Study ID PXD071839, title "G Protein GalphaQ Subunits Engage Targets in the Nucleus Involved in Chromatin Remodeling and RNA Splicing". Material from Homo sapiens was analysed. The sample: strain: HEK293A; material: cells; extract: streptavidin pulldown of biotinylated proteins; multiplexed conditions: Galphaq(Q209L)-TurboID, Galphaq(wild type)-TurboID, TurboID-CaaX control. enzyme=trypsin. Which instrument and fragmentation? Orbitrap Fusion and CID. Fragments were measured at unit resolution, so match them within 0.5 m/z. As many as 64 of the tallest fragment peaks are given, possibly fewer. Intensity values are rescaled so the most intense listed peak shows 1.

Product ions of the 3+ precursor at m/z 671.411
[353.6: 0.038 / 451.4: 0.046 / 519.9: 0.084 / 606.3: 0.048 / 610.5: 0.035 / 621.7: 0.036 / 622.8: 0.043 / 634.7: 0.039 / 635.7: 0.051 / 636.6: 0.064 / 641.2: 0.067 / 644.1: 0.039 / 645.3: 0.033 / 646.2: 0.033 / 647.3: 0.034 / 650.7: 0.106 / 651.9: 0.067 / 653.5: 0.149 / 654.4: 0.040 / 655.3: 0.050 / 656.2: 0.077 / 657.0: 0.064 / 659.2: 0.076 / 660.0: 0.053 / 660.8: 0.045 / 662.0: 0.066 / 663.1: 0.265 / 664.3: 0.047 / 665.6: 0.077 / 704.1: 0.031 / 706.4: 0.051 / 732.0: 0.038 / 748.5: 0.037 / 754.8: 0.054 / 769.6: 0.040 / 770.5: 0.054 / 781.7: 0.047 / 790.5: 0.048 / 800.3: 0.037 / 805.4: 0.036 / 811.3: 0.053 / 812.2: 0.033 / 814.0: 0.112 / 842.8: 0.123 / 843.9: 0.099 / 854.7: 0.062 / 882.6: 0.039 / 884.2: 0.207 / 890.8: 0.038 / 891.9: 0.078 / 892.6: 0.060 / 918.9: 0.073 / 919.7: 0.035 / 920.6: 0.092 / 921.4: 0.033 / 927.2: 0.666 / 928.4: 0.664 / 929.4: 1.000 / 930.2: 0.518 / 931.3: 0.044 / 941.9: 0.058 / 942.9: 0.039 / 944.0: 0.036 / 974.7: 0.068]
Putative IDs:
1) (+304.21)-SLTYLRPLQGQK(+304.21) (high, 90%)
Chemical formula: C79[13C]14H156N20[15N]4O24
Monoisotopic mass: 2011.2075 Da
Share of listed intensity explained: 5%
Cleavages seen: 5 of 11
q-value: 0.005
Protein match: NBAS subunit of NRZ tethering complex (NBAS, A2RRP1)
Organism: Homo sapiens
Peak annotations: 451.4 y1 | 519.9 b6++ | 606.3 b3 | 769.6 b4 | 882.6 b5 | 974.7 y6